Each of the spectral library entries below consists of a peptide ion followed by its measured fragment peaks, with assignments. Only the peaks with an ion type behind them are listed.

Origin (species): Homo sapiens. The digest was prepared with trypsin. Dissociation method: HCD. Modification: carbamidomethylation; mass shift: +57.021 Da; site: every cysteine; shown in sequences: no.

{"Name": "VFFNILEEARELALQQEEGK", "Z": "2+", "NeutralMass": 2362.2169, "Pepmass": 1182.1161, "masses": [1773.955,1742.871,1645.889,1629.815,1533.802,1532.809,1500.771,1461.776,1173.612,1173.103,1059.062,902.459,831.418,718.334,701.305,621.339,593.341,590.272,573.249,508.254,462.221,444.211,409.187,333.177,315.165,262.119,247.144,228.134,219.149,204.134,147.113,129.102,120.081], "heights": [64,43,100,43,77,72,34,63,82,40,39,81,81,93,49,45,37,90,53,64,66,38,28,85,59,32,71,35,54,99,35,49,61], "ion": ["b15","y15","b14","y14","b13 M+1","b13","y13","b12","precursor-NH3++","precursor-H2O++","y18++","y8","y7","y6","y6-NH3","b5","a5","y5","y5-NH3","b4","y4","y4-H2O","int(FFN)","y3","y3-H2O","int(FN)","b2","int(NI)","a2","y2","y1","y1-H2O","Imm-F"]}
Probability: 99%

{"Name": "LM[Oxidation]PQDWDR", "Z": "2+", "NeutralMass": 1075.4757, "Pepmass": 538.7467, "masses": [816.365,799.341,719.316,702.289,642.255,591.253,574.235,476.227,408.688,400.177,341.145,290.147,261.128,226.119,197.129,175.119,158.093], "heights": [100,5,8,3,2,12,2,22,13,5,6,2,9,7,3,25,2], "ion": ["y6","y6-NH3","y5","y5-NH3","int(PQDWD)","y4","y4-NH3","y3","y6++","y6-NH3++","int(PQD)","y2","b2","int(PQ)","b2-CH4SO","y1","y1-NH3"]}
Probability: 99%

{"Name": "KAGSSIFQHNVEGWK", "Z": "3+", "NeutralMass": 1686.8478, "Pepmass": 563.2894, "masses": [1144.553,997.491,980.463,869.430,819.438,780.885,780.386,771.880,744.865,732.369,716.355,691.375,678.338,669.826,618.326,572.781,557.616,544.311,535.774,519.258,478.752,435.218,390.214,183.114,159.092,147.113,130.087,129.103,120.081,110.072], "heights": [13,10,8,30,11,52,42,11,30,32,10,11,10,7,14,11,43,18,16,14,8,21,25,8,26,34,26,100,26,27], "ion": ["y9","y8","y8-NH3","y7","b8","y14++ M+1","y14++","y14-NH3++","y13++","y6","y12++","b7","b13++","b13-NH3++","y5","y9++","precursor-NH3+++","b6","b10++","y4","b9++","y7++","y3","b2-NH3","Imm-W","y1","y1-NH3","y1-H2O","Imm-F","Imm-H"]}
Probability: 99%

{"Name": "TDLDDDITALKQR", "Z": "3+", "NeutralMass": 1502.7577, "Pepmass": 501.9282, "masses": [1059.575,829.536,716.443,644.348,615.395,587.811,544.360,459.172,431.274,415.265,358.726,346.088,344.146,303.178,231.061,229.118,217.082,215.141,201.124,189.088,175.119], "heights": [7,20,100,8,49,12,34,24,37,8,9,32,10,23,10,28,40,5,30,22,28], "ion": ["y9","y7","y6","y11++","y5","y10++","y4","int(DLDD)","y3","y7++","y6++","int(DDD)","int(DLD)","y2","int(DD)","int(DL)","b2","int(IT)","int(DL-CO)","a2","y1"]}
Probability: 99%